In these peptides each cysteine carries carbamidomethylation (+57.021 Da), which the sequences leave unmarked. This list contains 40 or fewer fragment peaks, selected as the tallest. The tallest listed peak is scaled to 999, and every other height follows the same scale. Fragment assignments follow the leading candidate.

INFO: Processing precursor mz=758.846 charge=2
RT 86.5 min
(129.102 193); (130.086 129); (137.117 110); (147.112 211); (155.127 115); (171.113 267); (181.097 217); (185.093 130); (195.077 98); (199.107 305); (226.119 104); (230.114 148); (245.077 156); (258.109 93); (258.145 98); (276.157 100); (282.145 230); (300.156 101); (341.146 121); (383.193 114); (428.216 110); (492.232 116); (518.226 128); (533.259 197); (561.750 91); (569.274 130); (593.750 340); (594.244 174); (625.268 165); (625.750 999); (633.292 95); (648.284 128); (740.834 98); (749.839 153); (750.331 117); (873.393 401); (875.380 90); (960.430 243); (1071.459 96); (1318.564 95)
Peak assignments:
* 873.39 = y7
* 199.11 = b2
* 171.11 = a2
* 960.43 = y8
* 282.15 = b3-H2O
* 181.10 = b2-H2O
* 147.11 = y1
* 533.26 = y4
* 129.10 = y1-H2O
* 245.08 = int. DE
* 749.84 = prec-H2O²⁺
* 230.11 = int. TQ
* 185.09 = int. SP
* 130.09 = y1-NH3
* 648.28 = y5
* 341.15 = int. PQD
* 750.33 = prec-NH3²⁺
* 428.22 = b4
* 226.12 = int. PQ
* 300.16 = b3
* 276.16 = y2
* 258.15 = y2-H2O
* 1071.46 = y9-H2O
* 1318.56 = y11
* 258.11 = int. QQ(deam)
Putative peptide: PTTQQ(deam)SPQDEQEK
Confidence: 0.55
Also possible: PTTQQSPQDEQEK as its M+1 isotope, probability 0.30; anything else, probability 0.15
Source protein: Vacuolar protein sorting-associated protein 35 (VPS35, Q96QK1) | Taxon: Homo sapiens | Observed mass: 1515.677 Da

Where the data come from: Sample from Homo sapiens. The protein sample was treated with trypsin for digestion. Precursors were fragmented using HCD.